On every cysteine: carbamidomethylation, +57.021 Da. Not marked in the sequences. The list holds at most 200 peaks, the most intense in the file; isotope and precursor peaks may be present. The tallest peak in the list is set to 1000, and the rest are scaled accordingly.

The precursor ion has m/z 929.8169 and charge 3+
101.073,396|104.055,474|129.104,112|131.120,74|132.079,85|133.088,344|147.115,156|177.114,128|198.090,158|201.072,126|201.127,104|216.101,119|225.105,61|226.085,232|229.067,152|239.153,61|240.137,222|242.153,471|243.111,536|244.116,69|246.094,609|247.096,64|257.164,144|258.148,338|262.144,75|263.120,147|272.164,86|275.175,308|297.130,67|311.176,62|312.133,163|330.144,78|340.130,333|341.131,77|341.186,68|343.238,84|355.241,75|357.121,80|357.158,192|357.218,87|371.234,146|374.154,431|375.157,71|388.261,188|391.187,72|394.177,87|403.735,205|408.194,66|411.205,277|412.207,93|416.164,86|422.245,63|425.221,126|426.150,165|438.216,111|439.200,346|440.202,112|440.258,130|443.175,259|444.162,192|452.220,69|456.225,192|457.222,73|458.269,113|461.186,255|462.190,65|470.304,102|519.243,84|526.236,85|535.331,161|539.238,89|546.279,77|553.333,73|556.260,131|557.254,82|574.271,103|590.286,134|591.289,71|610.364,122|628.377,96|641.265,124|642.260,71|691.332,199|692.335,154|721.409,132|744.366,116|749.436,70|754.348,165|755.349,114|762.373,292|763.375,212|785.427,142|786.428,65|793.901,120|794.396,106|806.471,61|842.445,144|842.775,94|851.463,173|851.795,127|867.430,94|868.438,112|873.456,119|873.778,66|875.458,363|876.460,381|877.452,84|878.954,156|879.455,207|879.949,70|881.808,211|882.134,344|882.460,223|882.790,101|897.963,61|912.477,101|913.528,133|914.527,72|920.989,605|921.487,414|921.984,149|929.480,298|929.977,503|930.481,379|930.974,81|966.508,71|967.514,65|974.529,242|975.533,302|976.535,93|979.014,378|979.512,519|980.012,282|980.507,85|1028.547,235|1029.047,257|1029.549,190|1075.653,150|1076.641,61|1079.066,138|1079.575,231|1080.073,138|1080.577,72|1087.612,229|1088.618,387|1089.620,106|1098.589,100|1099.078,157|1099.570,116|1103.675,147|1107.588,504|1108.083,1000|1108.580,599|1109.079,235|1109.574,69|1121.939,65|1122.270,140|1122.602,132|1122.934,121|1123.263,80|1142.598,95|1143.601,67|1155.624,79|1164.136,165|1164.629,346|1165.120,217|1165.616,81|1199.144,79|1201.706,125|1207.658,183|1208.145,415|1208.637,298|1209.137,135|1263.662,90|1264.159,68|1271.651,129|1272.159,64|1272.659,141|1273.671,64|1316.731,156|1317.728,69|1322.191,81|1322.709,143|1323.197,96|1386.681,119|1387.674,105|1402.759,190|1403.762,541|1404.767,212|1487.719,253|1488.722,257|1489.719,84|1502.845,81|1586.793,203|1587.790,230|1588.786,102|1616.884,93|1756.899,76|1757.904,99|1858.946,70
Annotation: 147.115 -> y1 +K, 275.175 -> y2 +Q, 388.261 -> y3 +I, 535.331 -> y4 +F, 785.427 -> y6 +SY, 913.528 -> y7 +K, 1028.547 -> y8 +D, 1142.598 -> y9 +N, 1271.651 -> y10 +E, 1386.681 -> y11 +D, 1487.719 -> y12 +T, 744.366 -> y12++, 1586.793 -> y13 +V, 793.901 -> y13++, 1756.899 -> y15 +GI, 878.954 -> y15++, 979.014 -> y17++ +VT, 1079.066 -> y19++ +TV, 1107.588 -> y20++ +G, 1164.136 -> y21++ +L, 246.094 -> b2 +MN, 374.154 -> b3 +Q, 461.186 -> b4 +S, 574.271 -> b5 +L, 129.104 -> y1-H2O, 257.164 -> y2-H2O, 258.148 -> y2-NH3, 371.234 -> y3-NH3, 341.186 -> y5-NH3++, 1098.589 -> y20-H2O++, 1099.078 -> y20-NH3++, 1155.624 -> y21-NH3++, 229.067 -> b2-NH3, 443.175 -> b4-H2O, 444.162 -> b4-NH3, 556.260 -> b5-H2O, 912.477 -> b9-H2O, 546.279 -> a5, 272.164 -> int(LGT), 312.133 -> int(NQS-H2O), 330.144 -> int(NQS), 357.218 -> int(GTVV), 101.073 -> Imm-Q, 104.055 -> Imm-M, 247.096 -> b2 isotope, 375.157 -> b3 isotope, 462.190 -> b4 isotope, 786.428 -> y6 isotope, 794.396 -> y13++ isotope, 879.455 -> y15++ isotope, 879.949 -> y15++ 2nd isotope, 914.527 -> y7 isotope, 979.512 -> y17++ isotope, 980.012 -> y17++ 2nd isotope, 980.507 -> y17++ 3rd isotope, 1029.549 -> y8 isotope, 1079.575 -> y19++ isotope, 1080.073 -> y19++ 2nd isotope, 1080.577 -> y19++ 3rd isotope, 1108.083 -> y20++ isotope, 1108.580 -> y20++ 2nd isotope, 1109.079 -> y20++ 3rd isotope, 1143.601 -> y9 isotope, 1164.629 -> y21++ isotope, 1272.659 -> y10 isotope, 1273.671 -> y10 2nd isotope, 1387.674 -> y11 isotope, 1488.722 -> y12 isotope, 1489.719 -> y12 2nd isotope, 1587.790 -> y13 isotope, 1588.786 -> y13 2nd isotope, 1757.904 -> y15 isotope
Interpretation: MNQSLGTVVTGIVTDENDKSYFIQK
Est. probability: 0.99
PTMs: none
Theoretical neutral mass: 2786.3797 Da
Error: +17.6 ppm
Intensity explained: 41%
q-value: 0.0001
Residues whose order the peaks leave open: M1-N2, T7-V8, V9-T10, G11-I12, S20-Y21

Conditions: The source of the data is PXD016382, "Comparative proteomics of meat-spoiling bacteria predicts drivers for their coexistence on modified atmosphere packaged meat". Digestion: trypsin. The spectra come from Q Exactive HF-X, and fragmentation was by HCD.